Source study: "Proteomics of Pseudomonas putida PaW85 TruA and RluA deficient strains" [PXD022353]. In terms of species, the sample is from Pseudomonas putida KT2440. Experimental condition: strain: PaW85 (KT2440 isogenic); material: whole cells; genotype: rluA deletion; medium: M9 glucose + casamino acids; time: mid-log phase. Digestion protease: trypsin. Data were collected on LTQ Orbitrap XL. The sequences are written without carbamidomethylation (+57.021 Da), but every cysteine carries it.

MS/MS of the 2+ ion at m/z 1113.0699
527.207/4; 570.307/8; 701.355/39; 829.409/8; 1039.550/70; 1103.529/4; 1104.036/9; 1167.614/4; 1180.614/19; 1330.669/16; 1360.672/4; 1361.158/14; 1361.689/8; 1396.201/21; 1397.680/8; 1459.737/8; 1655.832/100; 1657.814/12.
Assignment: WLAAGAPVEYQPIQPSAAEAR
Assignment confidence: fairly confident, 90%
PTMs: none | Formula: C101H153N27O30 | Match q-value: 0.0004 | Species: Pseudomonas putida | Observed mass: 2224.125 Da | Residues whose order the peaks leave open: W1-A6, P7-V8, P12-I13, P15-R21
Peak identities: 570.307 b6, 701.355 y7, 829.409 y8, 1039.550 y10, 1167.614 y11, 1330.669 y12, 1459.737 y13, 1655.832 y15